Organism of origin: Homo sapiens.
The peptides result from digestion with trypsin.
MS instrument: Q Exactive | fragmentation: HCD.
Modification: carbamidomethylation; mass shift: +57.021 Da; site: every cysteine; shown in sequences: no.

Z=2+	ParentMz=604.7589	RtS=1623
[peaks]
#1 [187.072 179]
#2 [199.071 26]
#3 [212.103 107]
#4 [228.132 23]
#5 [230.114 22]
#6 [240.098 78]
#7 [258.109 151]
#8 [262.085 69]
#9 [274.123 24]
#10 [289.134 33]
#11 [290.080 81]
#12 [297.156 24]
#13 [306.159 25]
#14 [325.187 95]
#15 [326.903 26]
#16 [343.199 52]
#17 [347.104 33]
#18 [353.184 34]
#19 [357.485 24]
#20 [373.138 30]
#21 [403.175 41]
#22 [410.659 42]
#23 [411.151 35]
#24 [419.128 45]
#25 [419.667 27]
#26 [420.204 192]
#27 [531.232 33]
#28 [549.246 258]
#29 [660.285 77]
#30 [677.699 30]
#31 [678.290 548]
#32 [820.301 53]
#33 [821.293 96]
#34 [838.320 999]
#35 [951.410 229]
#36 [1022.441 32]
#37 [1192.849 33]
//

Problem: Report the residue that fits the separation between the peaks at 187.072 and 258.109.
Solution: The distance between the peaks is 71.037, which fits the residue mass of alanine (A), 71.037.

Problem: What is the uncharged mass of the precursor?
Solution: 1207.503 Da, obtained as 2 × (m/z − 1.00728).

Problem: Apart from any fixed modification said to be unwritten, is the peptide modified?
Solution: Modifications to report: none.

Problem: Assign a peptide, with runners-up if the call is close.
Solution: EGALCEENMR (0.99)

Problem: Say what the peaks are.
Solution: y_6 at 838.320; y_5 at 678.290; y_4 at 549.246; y_7 at 951.410; y_3 at 420.204; b_2 at 187.072; b_3 at 258.109; y_6-NH3 at 821.293; internal CE at 290.080; b_3-H2O at 240.098; internal CE-CO at 262.085; y_6-H2O²⁺ at 410.659; y_3-NH3 at 403.175; y_6-NH3²⁺ at 411.151; b_4-H2O at 353.184; y_2-NH3 at 289.134; y_4-H2O at 531.232; y_8 at 1022.441; internal EEN at 373.138; y_6²⁺ at 419.667; y_2 at 306.159; internal LC at 274.123; a_3 at 230.114

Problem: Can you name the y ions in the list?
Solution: y2, y3, y4, y5, y6, y7 and y8.

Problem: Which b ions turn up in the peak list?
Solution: b2 and b3.

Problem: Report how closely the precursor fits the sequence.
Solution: The error is +5.9 ppm, given a calculated m/z of 604.7554.